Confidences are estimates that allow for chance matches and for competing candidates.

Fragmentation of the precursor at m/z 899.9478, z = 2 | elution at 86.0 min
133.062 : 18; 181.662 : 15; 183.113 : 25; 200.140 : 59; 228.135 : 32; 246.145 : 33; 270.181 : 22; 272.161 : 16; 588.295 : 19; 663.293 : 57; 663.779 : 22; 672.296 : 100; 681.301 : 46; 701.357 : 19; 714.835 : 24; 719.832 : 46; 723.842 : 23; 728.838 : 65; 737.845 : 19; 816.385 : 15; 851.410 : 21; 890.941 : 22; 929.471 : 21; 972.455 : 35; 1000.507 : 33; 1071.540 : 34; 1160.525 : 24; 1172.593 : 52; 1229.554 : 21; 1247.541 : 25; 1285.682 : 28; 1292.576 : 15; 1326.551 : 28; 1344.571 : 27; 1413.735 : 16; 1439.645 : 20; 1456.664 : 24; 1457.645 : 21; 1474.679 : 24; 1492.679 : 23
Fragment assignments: 1172.593 (y12), 1071.540 (y11), 1000.507 (y10), 228.135 (internal-GLG), 1285.682 (y13), 890.941 (precursor-H2O++), 929.471 (y9), 701.357 (y7), 1413.735 (y14), 816.385 (y8)
Likeliest peptide: QADAQLTAALDSGLGPDR
Assignment confidence: 0.90
PTMs: none
Elemental formula: C74H123N23O29
Matched intensity: 23%
Bonds covered: 8 of 17
Protein's organism: Mycobacterium tuberculosis
Observed mass: 1797.881 Da
Residues whose order the peaks leave open: Q1-A4, S12-R18

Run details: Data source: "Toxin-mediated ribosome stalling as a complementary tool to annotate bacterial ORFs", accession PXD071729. The sample was obtained from Mycobacterium tuberculosis H37Rv. The peptides result from digestion with trypsin. The measurements were made on Orbitrap Eclipse.